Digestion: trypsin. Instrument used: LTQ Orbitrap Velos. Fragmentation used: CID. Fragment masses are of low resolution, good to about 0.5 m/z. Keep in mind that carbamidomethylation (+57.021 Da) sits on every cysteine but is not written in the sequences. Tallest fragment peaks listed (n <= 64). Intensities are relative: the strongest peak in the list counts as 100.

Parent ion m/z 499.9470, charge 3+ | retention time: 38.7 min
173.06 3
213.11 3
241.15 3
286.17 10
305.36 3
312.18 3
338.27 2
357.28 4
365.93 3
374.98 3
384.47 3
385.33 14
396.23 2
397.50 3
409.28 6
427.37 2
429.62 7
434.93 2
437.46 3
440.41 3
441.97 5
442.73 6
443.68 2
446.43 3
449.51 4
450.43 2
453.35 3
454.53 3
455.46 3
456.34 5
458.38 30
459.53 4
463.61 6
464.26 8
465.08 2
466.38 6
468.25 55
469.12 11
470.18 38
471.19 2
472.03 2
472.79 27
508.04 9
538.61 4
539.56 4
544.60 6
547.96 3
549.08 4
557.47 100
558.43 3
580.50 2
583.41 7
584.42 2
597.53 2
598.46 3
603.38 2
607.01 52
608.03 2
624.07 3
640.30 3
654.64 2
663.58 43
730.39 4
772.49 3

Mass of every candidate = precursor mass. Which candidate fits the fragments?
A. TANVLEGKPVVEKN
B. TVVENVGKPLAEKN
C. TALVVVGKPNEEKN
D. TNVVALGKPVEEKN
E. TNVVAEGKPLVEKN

C. Matches among the b and y ions: 3 for A, 1 for B, 14 for C, 3 for D and 1 for E.

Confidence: confident
Annotated peaks:
| m/z | ion |
|---|---|
| 173.06 | b2 |
| 286.17 | b3 |
| 385.33 | b4 |
| 458.38 | y8^2 |
| 508.04 | y9^2 |
| 557.47 | y10^2 |
| 583.41 | b6 |
| 584.42 | b6 isotope |
| 607.01 | y11^2 |
| 663.58 | y12^2 |
| 730.39 | y6 |